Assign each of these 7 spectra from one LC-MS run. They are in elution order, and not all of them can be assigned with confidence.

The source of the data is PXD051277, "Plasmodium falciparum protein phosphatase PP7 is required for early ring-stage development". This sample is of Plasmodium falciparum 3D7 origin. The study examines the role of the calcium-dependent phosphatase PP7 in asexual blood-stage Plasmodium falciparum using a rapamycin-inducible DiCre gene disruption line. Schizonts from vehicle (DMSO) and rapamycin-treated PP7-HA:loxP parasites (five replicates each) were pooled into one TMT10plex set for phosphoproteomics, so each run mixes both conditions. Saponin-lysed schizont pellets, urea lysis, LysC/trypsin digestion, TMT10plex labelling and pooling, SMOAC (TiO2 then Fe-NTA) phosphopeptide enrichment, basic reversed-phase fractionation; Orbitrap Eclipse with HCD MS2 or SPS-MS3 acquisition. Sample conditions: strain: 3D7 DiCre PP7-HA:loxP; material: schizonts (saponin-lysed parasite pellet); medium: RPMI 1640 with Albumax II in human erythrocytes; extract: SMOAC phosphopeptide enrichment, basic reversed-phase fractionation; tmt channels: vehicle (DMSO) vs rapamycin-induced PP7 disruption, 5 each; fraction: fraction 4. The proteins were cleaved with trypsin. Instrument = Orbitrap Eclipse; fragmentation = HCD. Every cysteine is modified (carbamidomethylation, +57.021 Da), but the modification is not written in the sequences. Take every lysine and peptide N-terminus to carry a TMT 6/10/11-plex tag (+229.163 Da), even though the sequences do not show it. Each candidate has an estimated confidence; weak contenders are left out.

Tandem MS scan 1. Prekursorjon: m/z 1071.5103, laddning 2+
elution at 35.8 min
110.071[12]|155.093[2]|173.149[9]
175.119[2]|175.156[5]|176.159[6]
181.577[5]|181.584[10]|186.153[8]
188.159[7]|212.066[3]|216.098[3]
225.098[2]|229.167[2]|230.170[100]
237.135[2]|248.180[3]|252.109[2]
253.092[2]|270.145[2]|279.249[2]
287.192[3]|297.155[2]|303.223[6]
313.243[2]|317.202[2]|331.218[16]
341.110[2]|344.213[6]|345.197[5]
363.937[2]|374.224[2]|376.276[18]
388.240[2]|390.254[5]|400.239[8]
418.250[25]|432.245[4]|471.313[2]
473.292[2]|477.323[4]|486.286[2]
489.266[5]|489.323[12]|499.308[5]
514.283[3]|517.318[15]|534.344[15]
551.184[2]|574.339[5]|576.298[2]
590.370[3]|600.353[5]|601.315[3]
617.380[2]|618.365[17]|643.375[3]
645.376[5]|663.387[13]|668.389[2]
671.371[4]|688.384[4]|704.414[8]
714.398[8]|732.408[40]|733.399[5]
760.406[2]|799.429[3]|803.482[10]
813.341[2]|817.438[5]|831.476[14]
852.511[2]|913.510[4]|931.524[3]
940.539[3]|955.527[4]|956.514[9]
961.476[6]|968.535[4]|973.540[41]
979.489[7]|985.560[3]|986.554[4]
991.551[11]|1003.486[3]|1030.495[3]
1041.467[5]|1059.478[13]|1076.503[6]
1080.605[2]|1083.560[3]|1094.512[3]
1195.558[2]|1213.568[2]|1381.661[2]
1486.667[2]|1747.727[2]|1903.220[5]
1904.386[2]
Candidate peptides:
  TSVTNVHN[Deamidated]S[Phospho]NDEGTK 90%
Modified residues: deamidation on N8 and phosphorylation on S9; Monoisotopic mass: 2141.0044 Da
Ion assignments: 230.170 [intact tag], 732.408 [b5], 418.250 [b2], 376.276 [y1], 618.365 [b4], 331.218 [b1], 517.318 [b3], 534.344 [y3], 831.476 [b6], 663.387 [y4], 489.323 [a3], 110.071 [immonium H], 803.482 [a6], 714.398 [b5-H2O], 400.239 [b2-H2O], 704.414 [a5], 961.476 [y7-H3PO4], 303.223 [a1], 1076.503 [y8-H3PO4], 390.254 [a2], 645.376 [y4-H2O], 600.353 [b4-H2O], 499.308 [b3-H2O], 477.323 [y2], 968.535 [b7], 590.370 [a4], 940.539 [a7], 1083.560 [b8], 1213.568 [y9-H3PO4], 760.406 [y5-H2O], 1381.661 [b11-H3PO4]

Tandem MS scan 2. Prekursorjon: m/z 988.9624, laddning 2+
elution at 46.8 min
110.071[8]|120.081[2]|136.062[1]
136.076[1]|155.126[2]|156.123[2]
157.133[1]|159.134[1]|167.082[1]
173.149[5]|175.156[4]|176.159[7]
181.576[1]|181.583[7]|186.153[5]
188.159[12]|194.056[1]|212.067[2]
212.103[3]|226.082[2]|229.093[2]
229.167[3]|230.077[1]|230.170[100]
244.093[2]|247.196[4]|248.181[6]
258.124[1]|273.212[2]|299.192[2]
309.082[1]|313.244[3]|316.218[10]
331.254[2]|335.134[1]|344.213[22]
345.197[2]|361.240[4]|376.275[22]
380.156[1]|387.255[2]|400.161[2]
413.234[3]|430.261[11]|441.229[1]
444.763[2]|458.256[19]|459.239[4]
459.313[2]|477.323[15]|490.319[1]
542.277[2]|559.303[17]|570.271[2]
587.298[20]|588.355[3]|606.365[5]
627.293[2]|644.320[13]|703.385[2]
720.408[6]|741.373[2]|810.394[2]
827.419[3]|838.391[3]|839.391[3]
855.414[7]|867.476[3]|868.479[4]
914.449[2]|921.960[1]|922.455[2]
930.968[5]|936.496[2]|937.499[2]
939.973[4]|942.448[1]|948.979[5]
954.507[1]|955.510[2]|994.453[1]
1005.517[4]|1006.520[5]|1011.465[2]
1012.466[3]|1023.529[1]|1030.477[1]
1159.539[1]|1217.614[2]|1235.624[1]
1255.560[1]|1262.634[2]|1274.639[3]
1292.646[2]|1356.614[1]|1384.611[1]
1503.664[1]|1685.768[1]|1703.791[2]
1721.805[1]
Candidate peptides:
  NNEGPNSS[Phospho]FNETK selected as M+1 75%
  NNEGPNS[Phospho]SFNETK selected as M+1 25%
Ion assignments for the leading candidate: 230.170 [intact tag], 344.213 [b1], 376.275 [y1], 587.298 [b3], 458.256 [b2], 559.303 [a3], 477.323 [y2], 644.320 [b4], 430.261 [a2], 316.218 [a1], 855.414 [b6], 720.408 [y4], 606.365 [y3], 868.479 [y5 13C], 212.103 [internal PN], 588.355 [y3-H2O], 827.419 [a6], 867.476 [y5], 1012.466 [b8-H3PO4 13C], 839.391 [b6-NH3 13C], 838.391 [b6-NH3], 741.373 [b5], 1011.465 [b8-H3PO4], 244.093 [internal NE], 459.313 [y2-H2O], 937.499 [y6-H3PO4 13C], 570.271 [b3-NH3], 627.293 [b4-NH3], 226.082 [internal NE-H2O], 120.081 [immonium F], 703.385 [y4-NH3], 914.449 [a7], 936.496 [y6-H3PO4], 942.448 [b7], 1023.529 [y7-H3PO4], 441.229 [b2-NH3]

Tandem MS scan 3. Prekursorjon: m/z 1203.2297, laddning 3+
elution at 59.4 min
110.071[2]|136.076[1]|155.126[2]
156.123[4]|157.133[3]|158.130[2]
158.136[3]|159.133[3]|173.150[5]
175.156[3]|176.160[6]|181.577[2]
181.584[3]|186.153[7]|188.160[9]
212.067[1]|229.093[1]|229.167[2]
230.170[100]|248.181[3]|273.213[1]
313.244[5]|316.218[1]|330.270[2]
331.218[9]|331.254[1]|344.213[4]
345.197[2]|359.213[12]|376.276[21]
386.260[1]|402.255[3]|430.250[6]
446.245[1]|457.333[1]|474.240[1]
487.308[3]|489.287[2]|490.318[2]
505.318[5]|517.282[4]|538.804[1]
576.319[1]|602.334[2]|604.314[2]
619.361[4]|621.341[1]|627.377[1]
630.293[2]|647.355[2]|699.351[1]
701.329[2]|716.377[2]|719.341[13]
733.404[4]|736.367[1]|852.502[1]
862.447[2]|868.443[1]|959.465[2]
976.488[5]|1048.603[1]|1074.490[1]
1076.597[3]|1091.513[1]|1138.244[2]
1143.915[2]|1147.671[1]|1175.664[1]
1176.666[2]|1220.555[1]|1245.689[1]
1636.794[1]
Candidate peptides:
  EASSDKVS[Phospho]KES[Phospho]FNEEDNENNEK selected as M+2 98%
Modified residues: phosphorylation on S8 and phosphorylation on S11; Monoisotopic mass: 3604.6631 Da; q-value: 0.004
Ion assignments: 230.170 [intact tag], 376.276 [y1], 719.341 [b5], 359.213 [b1], 331.218 [a1], 430.250 [b2], 976.488 [y6], 505.318 [y2], 517.282 [b3], 619.361 [y3], 733.404 [y4], 1076.597 [b6], 487.308 [y2-H2O], 402.255 [a2], 604.314 [b4], 647.355 [internal SSDK], 862.447 [y5], 701.329 [b5-H2O], 959.465 [y6-NH3], 1176.666 [b7 13C], 602.334 [y3-NH3], 716.377 [y4-NH3], 489.287 [a3], 1220.555 [y8], 1048.603 [a6], 1147.671 [a7], 1175.664 [b7], 1091.513 [y7], 1074.490 [y7-NH3], 538.804 [b6++], 576.319 [a4]

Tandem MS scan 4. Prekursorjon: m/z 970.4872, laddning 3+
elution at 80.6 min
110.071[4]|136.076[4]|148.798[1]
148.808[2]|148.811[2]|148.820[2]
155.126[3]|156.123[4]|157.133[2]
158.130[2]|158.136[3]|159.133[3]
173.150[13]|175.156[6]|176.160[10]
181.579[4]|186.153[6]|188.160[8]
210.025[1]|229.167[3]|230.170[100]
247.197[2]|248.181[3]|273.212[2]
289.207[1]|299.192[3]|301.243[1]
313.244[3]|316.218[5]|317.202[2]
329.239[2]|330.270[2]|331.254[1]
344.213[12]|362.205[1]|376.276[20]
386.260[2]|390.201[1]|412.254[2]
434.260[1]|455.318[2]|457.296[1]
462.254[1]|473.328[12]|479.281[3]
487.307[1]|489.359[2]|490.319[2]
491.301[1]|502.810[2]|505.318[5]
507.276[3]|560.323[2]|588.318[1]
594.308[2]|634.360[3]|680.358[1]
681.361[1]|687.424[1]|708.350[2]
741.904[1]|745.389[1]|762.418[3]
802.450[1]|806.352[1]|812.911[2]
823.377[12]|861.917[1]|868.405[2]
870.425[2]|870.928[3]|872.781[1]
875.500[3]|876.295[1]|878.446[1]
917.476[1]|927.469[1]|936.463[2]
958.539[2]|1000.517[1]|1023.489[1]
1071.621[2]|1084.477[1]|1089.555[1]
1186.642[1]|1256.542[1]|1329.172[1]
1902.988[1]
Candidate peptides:
  NYSNDISEKDDLT[Phospho]IQEEK selected as M+1 99%
Modified residues: phosphorylation on T13; Monoisotopic mass: 2907.4359 Da; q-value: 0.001
Ion assignments: 230.170 [intact tag], 376.276 [y1], 823.377 [b5], 344.213 [b1], 316.218 [a1], 505.318 [y2], 136.076 [immonium Y], 762.418 [y4], 479.281 [a2], 634.360 [y3], 870.928 [b11++ 13C], 507.276 [b2], 875.500 [y5], 594.308 [b3], 870.425 [b11++], 958.539 [y6-H3PO4], 1071.621 [y7-H3PO4], 708.350 [b4], 812.911 [b10++], 936.463 [b6], 681.361 [a4 13C], 806.352 [b5-NH3], 588.318 [internal KDD], 745.389 [y4-NH3], 1023.489 [b7], 861.917 [b11-NH3++], 687.424 [internal ISEK], 1186.642 [y8-H3PO4], 487.307 [y2-H2O], 680.358 [a4]

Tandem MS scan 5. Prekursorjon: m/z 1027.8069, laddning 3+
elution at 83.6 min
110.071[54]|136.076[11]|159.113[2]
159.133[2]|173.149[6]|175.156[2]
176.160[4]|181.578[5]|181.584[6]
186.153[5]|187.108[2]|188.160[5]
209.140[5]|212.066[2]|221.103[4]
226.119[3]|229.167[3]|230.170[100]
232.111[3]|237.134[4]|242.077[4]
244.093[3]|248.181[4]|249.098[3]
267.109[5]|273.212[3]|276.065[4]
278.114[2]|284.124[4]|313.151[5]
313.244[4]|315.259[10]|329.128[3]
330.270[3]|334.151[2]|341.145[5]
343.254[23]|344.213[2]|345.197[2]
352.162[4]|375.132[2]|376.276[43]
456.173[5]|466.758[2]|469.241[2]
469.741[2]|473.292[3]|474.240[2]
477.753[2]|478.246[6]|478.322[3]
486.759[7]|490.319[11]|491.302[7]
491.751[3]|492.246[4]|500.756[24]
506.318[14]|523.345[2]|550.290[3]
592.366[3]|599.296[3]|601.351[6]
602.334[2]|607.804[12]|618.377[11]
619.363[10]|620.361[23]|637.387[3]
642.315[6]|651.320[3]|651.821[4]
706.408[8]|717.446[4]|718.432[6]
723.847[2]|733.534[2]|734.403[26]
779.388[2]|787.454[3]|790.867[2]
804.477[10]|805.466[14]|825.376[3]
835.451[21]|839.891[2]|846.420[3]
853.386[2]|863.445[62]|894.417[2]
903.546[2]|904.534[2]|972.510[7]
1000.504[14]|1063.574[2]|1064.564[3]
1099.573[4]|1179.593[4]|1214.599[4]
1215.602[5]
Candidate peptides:
  LYNNEHVDS[Phospho]YDSGVDCVSVQNK selected as M+1 45%
  LYNNEHVDSY[Phospho]DSGVDCVSVQN[Deamidated]K 40%
  LYNNEHVDSYDS[Phospho]GVDCVSVQNK selected as M+1 5%
Ion assignments for the leading candidate: 230.170 [intact tag], 863.445 [b5], 110.071 [immonium H], 376.276 [y1], 734.403 [b4], 500.756 [b6++], 343.254 [b1], 620.361 [b3], 835.451 [a5], 506.318 [b2], 1000.504 [b6], 607.804 [b8++], 490.319 [y2], 136.076 [immonium Y], 618.377 [y3], 315.259 [a1], 804.477 [y5], 706.408 [a4], 972.510 [a6], 642.315 [b9-H3PO4++], 601.351 [y3-NH3], 209.140 [internal HV-CO], 1215.602 [b8 13C], 267.109 [internal EH], 1099.573 [b7], 1214.599 [b8], 276.065 [internal DC], 237.134 [internal HV], 492.246 [b6-NH3++], 717.446 [y4], 352.162 [internal HVD], 550.290 [b7++], 249.098 [internal EH-H2O], 592.366 [a3], 244.093 [internal NE], 599.296 [b8-NH3++], 787.454 [y5-NH3], 473.292 [y2-NH3], 846.420 [b5-NH3], 478.322 [a2], 491.751 [b6-H2O++], 375.132 [internal VDC], 853.386 [b13-H3PO4++], 187.108 [internal VS], 159.113 [internal VS-CO], 903.546 [y6], 1063.574 [y7], 723.847 [b10-H3PO4++], 278.114 [internal YN]

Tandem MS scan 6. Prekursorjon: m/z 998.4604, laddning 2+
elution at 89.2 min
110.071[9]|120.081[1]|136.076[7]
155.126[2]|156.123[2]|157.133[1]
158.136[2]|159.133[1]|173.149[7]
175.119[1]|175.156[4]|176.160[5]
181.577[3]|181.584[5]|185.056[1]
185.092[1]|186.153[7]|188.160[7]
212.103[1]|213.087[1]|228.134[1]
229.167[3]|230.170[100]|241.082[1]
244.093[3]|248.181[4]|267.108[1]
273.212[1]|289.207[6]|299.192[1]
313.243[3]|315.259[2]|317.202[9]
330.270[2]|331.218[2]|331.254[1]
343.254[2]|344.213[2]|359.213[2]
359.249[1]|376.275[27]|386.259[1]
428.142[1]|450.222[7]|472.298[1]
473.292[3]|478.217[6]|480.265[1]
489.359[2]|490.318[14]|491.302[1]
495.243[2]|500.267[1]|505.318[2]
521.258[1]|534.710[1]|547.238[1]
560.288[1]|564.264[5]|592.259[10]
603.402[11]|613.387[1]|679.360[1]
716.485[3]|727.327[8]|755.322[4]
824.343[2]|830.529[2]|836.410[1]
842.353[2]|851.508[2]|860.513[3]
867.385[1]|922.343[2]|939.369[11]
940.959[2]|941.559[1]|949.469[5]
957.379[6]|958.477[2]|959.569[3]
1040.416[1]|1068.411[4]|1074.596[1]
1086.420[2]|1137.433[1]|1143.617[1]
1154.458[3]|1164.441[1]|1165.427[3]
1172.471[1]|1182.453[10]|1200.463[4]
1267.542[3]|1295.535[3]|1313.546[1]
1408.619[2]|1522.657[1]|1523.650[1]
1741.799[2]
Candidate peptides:
  SCN[Deamidated]Y[Phospho]SDENILNK 90%
Modified residues: deamidation on N3 and phosphorylation on Y4; Monoisotopic mass: 1994.9062 Da
Ion assignments: 230.170 [intact tag], 376.275 [y1], 490.318 [y2], 603.402 [y3], 592.259 [b3], 317.202 [b1], 136.076 [immonium Y], 289.207 [a1], 564.264 [a3], 949.469 [prec-H3PO4++], 959.569 [y6], 716.485 [y4], 473.292 [y2-NH3], 830.529 [y5], 941.559 [y6-H2O], 1143.617 [y8-H2O], 359.249 [y1-NH3], 1074.596 [y7]

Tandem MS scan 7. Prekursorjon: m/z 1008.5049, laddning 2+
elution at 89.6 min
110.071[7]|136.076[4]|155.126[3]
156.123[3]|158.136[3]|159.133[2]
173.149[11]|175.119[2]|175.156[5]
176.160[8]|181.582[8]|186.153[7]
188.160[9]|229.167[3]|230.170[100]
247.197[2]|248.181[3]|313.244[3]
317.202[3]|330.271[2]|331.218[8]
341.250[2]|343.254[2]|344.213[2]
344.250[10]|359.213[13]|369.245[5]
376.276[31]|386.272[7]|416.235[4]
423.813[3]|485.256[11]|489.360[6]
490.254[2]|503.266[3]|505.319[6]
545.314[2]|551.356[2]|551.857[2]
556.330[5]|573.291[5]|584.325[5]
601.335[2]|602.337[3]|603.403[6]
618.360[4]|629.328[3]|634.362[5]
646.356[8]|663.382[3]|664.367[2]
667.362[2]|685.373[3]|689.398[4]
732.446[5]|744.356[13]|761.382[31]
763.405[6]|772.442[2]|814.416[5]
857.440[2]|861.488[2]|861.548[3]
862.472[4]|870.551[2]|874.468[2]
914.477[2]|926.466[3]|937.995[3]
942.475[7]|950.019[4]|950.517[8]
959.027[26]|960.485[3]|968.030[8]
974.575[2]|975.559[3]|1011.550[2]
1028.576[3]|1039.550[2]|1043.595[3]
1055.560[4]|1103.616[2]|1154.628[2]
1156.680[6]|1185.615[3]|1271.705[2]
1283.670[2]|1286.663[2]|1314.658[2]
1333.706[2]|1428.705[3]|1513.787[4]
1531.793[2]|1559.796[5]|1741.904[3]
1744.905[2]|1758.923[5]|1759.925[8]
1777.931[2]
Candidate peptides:
  EGSVT[Phospho]EQLVEEEK selected as M+1 85%
  EGS[Phospho]VTEQLVEEEK selected as M+1 15%
Modified residues: phosphorylation on T5; Monoisotopic mass: 2013.9913 Da; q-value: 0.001
Ion assignments for the leading candidate: 230.170 [intact tag], 376.276 [y1], 359.213 [b1], 485.256 [b3-H2O], 331.218 [a1], 942.475 [b7-H3PO4], 505.319 [y2], 763.405 [y4], 634.362 [y3], 814.416 [b6-H3PO4], 584.325 [b4-H2O], 1055.560 [b8-H3PO4], 416.235 [b2], 862.472 [y5], 685.373 [b5-H3PO4], 503.266 [b3], 975.559 [y6], 602.337 [b4], 1154.628 [b9-H3PO4], 1283.670 [b10-H3PO4], 1103.616 [y7]